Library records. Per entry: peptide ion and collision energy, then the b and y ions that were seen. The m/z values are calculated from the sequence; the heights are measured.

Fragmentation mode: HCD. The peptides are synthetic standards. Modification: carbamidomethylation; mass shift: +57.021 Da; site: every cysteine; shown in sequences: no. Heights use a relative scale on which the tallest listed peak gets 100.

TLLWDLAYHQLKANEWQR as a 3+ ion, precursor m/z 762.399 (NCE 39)
1. (175.119,55%) y1
2. (215.139,100%) b2
3. (303.178,8%) y2
4. (328.223,6%) b3
5. (489.257,18%) y3
6. (618.299,8%) y4
7. (655.342,22%) y10²⁺
8. (732.342,20%) y5
9. (736.873,8%) y11²⁺
10. (772.392,6%) y12²⁺
11. (803.379,51%) y6
12. (828.934,8%) y13²⁺
13. (886.447,14%) y14²⁺
14. (931.474,40%) y7
15. (979.487,11%) y15²⁺
16. (1044.558,52%) y8
17. (1172.617,49%) y9
18. (1309.676,31%) y10
19. (1472.739,12%) y11
20. (1543.776,5%) y12

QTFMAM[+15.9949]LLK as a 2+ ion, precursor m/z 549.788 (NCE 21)
1. (147.113,37%) y1
2. (230.114,26%) b2
3. (260.197,13%) y2
4. (361.701,8%) y6²⁺
5. (373.281,10%) y3
6. (377.182,3%) b3
7. (435.235,33%) y7²⁺
8. (485.759,3%) y8²⁺
9. (520.316,33%) y4
10. (591.353,100%) y5
11. (722.394,49%) y6
12. (839.379,2%) b7
13. (869.462,52%) y7
14. (952.463,4%) b8
15. (970.510,6%) y8

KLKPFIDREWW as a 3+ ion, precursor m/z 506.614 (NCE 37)
1. (205.097,29%) y1
2. (242.186,23%) b2
3. (370.281,11%) b3
4. (391.176,6%) y2
5. (564.332,3%) b9²⁺
6. (574.780,12%) y8²⁺
7. (614.402,6%) b5
8. (638.827,6%) y9²⁺
9. (676.320,31%) y4
10. (791.347,100%) y5
11. (904.431,62%) y6
12. (1051.500,28%) y7
13. (1148.552,54%) y8

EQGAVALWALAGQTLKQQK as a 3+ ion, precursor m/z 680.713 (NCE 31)
1. (147.113,12%) y1
2. (258.108,14%) b2
3. (275.171,7%) y2
4. (315.130,4%) b3
5. (373.232,1%) y6²⁺
6. (403.230,9%) y3
7. (465.772,4%) y8²⁺
8. (485.235,2%) b5
9. (501.291,8%) y9²⁺
10. (531.325,14%) y4
11. (557.833,14%) y10²⁺
12. (593.351,29%) y11²⁺
13. (644.409,7%) y5
14. (669.357,12%) b7
15. (686.391,65%) y12²⁺
16. (742.933,45%) y13²⁺
17. (745.457,11%) y6
18. (778.451,100%) y14²⁺
19. (819.454,3%) b16²⁺
20. (827.986,48%) y15²⁺
21. (863.504,8%) y16²⁺
22. (873.515,6%) y7
23. (883.483,3%) b17²⁺
24. (892.015,52%) y17²⁺
25. (926.473,2%) b9
26. (930.537,45%) y8
27. (947.513,3%) b18²⁺
28. (1001.574,41%) y9
29. (1110.594,1%) b11
30. (1114.658,23%) y10
31. (1185.695,23%) y11
32. (1371.774,9%) y12
33. (1484.858,2%) y13

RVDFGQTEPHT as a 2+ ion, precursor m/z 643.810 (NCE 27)
1. (257.124,14%) y2
2. (354.177,71%) y3
3. (371.204,14%) b3
4. (584.267,50%) y5
5. (804.400,7%) b7
6. (916.416,7%) y8
7. (933.442,100%) b8
8. (1030.495,7%) b9

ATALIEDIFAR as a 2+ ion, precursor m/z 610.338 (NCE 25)
1. (173.092,26%) b2
2. (175.119,7%) y1
3. (244.129,46%) b3
4. (246.156,12%) y2
5. (357.213,78%) b4
6. (393.224,20%) y3
7. (432.235,13%) y7²⁺
8. (470.297,19%) b5
9. (488.777,8%) y8²⁺
10. (506.309,15%) y4
11. (524.295,9%) y9²⁺
12. (574.819,3%) y10²⁺
13. (599.340,3%) b6
14. (621.336,30%) y5
15. (714.367,3%) b7
16. (750.378,100%) y6
17. (827.451,2%) b8
18. (863.462,87%) y7
19. (976.546,25%) y8
20. (1047.583,22%) y9

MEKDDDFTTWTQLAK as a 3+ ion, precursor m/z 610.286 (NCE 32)
1. (147.113,31%) y1
2. (218.150,28%) y2
3. (261.090,22%) b2
4. (331.234,26%) y3
5. (367.637,7%) b6²⁺
6. (373.713,6%) y6²⁺
7. (389.185,6%) b3
8. (424.237,5%) y7²⁺
9. (441.171,4%) b7²⁺
10. (459.293,18%) y4
11. (491.695,7%) b8²⁺
12. (504.212,6%) b4
13. (560.340,100%) y5
14. (619.239,13%) b5
15. (734.266,43%) b6
16. (746.420,92%) y6
17. (784.883,4%) y13²⁺
18. (806.353,3%) b13²⁺
19. (847.467,65%) y7
20. (881.335,23%) b7
21. (948.515,19%) y8
22. (982.382,6%) b8
23. (1083.430,7%) b9

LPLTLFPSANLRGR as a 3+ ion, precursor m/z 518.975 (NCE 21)
1. (211.144,29%) b2
2. (324.228,12%) b3
3. (425.276,12%) b4
4. (435.749,22%) y8²⁺
5. (509.283,59%) y9²⁺
6. (538.360,8%) b5
7. (565.825,47%) y10²⁺
8. (616.349,98%) y11²⁺
9. (672.891,100%) y12²⁺
10. (685.428,2%) b6
11. (721.417,29%) y13²⁺